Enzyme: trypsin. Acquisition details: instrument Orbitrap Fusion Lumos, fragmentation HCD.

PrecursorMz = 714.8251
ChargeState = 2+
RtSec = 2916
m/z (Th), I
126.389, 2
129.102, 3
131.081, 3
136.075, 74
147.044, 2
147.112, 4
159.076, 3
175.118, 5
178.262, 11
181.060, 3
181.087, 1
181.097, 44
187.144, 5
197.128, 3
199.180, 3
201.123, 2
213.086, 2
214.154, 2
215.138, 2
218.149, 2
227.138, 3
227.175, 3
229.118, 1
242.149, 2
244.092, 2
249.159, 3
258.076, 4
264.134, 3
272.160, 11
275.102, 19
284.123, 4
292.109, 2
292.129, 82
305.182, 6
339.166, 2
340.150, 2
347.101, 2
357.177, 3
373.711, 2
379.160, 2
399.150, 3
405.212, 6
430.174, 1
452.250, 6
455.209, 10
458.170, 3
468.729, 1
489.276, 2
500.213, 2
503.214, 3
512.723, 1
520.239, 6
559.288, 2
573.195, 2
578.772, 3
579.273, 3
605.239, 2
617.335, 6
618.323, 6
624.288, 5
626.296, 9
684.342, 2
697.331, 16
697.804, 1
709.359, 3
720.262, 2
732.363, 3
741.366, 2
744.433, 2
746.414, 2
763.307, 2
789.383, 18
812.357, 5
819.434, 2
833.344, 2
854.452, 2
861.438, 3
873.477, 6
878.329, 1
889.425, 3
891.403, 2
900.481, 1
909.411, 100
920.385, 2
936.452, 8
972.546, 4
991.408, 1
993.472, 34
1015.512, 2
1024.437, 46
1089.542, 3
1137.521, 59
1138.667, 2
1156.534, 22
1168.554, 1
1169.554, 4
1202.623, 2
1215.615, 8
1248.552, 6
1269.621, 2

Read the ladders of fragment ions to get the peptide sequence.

Precursor m/z = 714.8251, charge = 2+, neutral mass = 1427.636 Da.

y fragments, read from the C-terminus, starting with one water and one proton (19.018):
y1 147.112: +128.094 = K
y2 218.149: +71.037 = A
y3 305.182: +87.033 = S
y4 452.250: +147.068 = F
y 626.296: +174.046 = a gap consistent with S + S
y 697.331: +71.035 = A
y 812.357: +115.026 = D
y 909.411: +97.054 = P
y 1024.437: +115.026 = D
y 1137.521: +113.084 = L/I
Subtracting the last y ion from MH+: 291.12 = a mass that would fit Q + Y

The b series is read from the N-terminus and starts from a proton (1.007):
b2 292.129: +291.122 = a mass that would fit Q + Y
b3 405.212: +113.083 = L/I
b4 520.239: +115.027 = D

Result: [291.122 Da]LDPDA[174.046 Da]FSAK, incomplete where a mass is shown. I and L are not distinguished.

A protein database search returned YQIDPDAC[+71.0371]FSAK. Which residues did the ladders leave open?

- YQ: calculated 291.122, observed 291.122
- C[+71.0371]: calculated 174.046, observed 174.046
Total: 1427.639 Da calculated, 1427.636 Da from the precursor.

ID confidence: very likely, 90%
Assignments:
147.112 → y1
218.149 → y2
305.182 → y3
452.250 → y4
626.296 → y5
697.331 → y6
812.357 → y7
909.411 → y8
455.209 → y8^2+
1024.437 → y9
512.723 → y9^2+
1137.521 → y10
292.129 → b2
405.212 → b3
520.239 → b4
129.102 → y1-18
201.123 → y2-17
891.403 → y8-18
1248.552 → y11-17
624.288 → y11-18^2+
275.102 → b2-17
503.214 → b4-17
264.134 → a2
131.081 → internal-SA-28
159.076 → internal-SA
213.086 → internal-DP
214.154 → internal-QI-28
229.118 → internal-ID
242.149 → internal-QI
284.123 → internal-PDA
357.177 → internal-QID
399.150 → internal-DPDA
458.170 → internal-PDAC[+71.0371]
605.239 → internal-PDAC[+71.0371]F
136.075 → imm Y